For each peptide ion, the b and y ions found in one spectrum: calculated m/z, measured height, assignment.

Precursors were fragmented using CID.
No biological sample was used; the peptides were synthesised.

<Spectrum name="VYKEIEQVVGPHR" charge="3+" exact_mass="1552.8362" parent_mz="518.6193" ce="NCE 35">
<x>156.5926 175.1190 196.1206 205.1190 233.6297 260.6419 263.1390 283.1639 312.1779 317.1840 332.6981 381.7053 391.2340 396.7274 409.2306 445.7346 461.2487 466.2521 495.2687 565.3205 573.3137 582.3120 633.3607 646.3595 664.3889 690.3695 727.8912 762.4033 792.4475 890.4618 921.4901 989.5302 1034.5741 1088.5986 1145.6201 1163.6167</x>
<int>5 40 3 44 97 9 71 149 28 7 24 17 54 52 345 236 68 999 240 719 86 115 49 582 167 92 155 91 41 229 4 190 3 24 11 4</int>
<assignment>"y2^2" "y1" "b3^2" "y3^2" "y4^2" "b4^2" "b2" "y5^2" "y2" "b5^2" "y6^2" "b6^2" "b3" "y7^2" "y3" "b7^2" "y8^2" "y4" "b8^2" "y5" "b10^2" "y10^2" "b5" "y11^2" "y6" "b12^2" "y12^2" "b6" "y7" "b7" "y8" "b8" "y9" "b9" "b10" "y10"</assignment>
</Spectrum>

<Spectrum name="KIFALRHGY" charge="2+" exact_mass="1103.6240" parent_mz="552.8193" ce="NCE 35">
<x>182.0812 239.1026 242.1863 287.1916 323.1770 358.6956 365.2421 376.1616 389.2547 432.2298 433.7716 460.2918 462.2823 488.7718 532.2626 573.3759 645.3467 716.3839 729.4770 863.4523 866.5359 923.5574 976.5363</x>
<int>20 24 63 2 6 17 2 101 51 210 192 43 268 451 131 45 175 263 105 999 29 20 252</int>
<assignment>"y1" "y2" "b2" "b5^2" "y5^2" "y6^2" "b6^2" "y3" "b3" "y7^2" "b7^2" "b4" "b8^2" "y8^2" "y4" "b5" "y5" "y6" "b6" "y7" "b7" "b8" "y8"</assignment>
</Spectrum>

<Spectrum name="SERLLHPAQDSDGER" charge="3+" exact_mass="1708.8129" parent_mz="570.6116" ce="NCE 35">
<x>175.1190 181.0951 187.0951 217.0819 238.6086 282.1246 300.1792 304.1616 339.6381 361.1830 368.7086 373.1830 403.6674 417.2350 439.1859 452.7536 476.2100 486.2671 487.7123 516.7829 556.2418 563.2420 574.2964 599.3511 617.8124 669.3259 675.3259 678.2689 703.8366 736.4100 747.3764 768.3578 806.3275 833.4628 877.3646 904.4999 974.4174 1032.5585 1111.4763 1406.6659</x>
<int>20 1 1 2 1 2 1 2 16 210 139 16 25 90 131 180 12 7 999 101 24 126 4 84 6 9 201 138 8 878 1 80 295 4 81 7 108 2 1 1</int>
<assignment>"y1" "y3^2" "b3^2" "b2" "y4^2" "y5^2" "b5^2" "y2" "y6^2" "y3" "b6^2" "b3" "y7^2" "b7^2" "y8^2" "b8^2" "y4" "b4" "y9^2" "b9^2" "y10^2" "y5" "b10^2" "b5" "b11^2" "y12^2" "b12^2" "y6" "b13^2" "b6" "y13^2" "b14^2" "y7" "b7" "y8" "b8" "y9" "b9" "y10" "b13"</assignment>
</Spectrum>

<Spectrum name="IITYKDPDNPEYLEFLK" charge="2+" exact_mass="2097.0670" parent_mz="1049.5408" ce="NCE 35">
<x>328.2231 407.2653 491.2864 536.3079 579.2955 619.3813 634.3139 643.8168 649.3920 682.8403 725.3484 734.4083 740.3538 781.8905 804.4012 812.4553 831.4611 846.4118 885.9329 919.9460 936.4567 941.4979 946.4880 992.9988 1038.5507 1060.5310 1152.5935 1157.5837 1267.6205 1286.6263 1364.6732 1449.6897 1479.7002 1562.7737 1607.7952 1691.8163 1770.8585 1838.8848 1871.9061 1951.9688 1984.9902</x>
<int>26 84 43 36 6 83 9 6 75 24 34 492 2 7 138 97 29 50 156 31 337 19 242 24 238 70 357 4 63 42 999 42 603 37 99 47 21 24 22 6 2</int>
<assignment>"b3" "y3" "b4" "y4" "b10^2" "b5" "y10^2" "b11^2" "y5" "y11^2" "b12^2" "b6" "y12^2" "b13^2" "y13^2" "y6" "b7" "b14^2" "y14^2" "b15^2" "y15^2" "y7" "b8" "y16^2" "y8" "b9" "y9" "b10" "y10" "b11" "y11" "b12" "y12" "b13" "y13" "b14" "y14" "b15" "y15" "b16" "y16"</assignment>
</Spectrum>

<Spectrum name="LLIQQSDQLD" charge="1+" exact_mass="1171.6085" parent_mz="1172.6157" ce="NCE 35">
<x>340.2595 375.1874 468.3181 577.2464 596.3766 683.4086 705.3050 798.4356 833.3635 926.4942 946.4476 1039.5782 1059.5317</x>
<int>4 4 21 14 87 179 87 205 154 450 134 999 11</int>
<assignment>"b3" "y3" "b4" "y5" "b5" "b6" "y6" "b7" "y7" "b8" "y8" "b9" "y9"</assignment>
</Spectrum>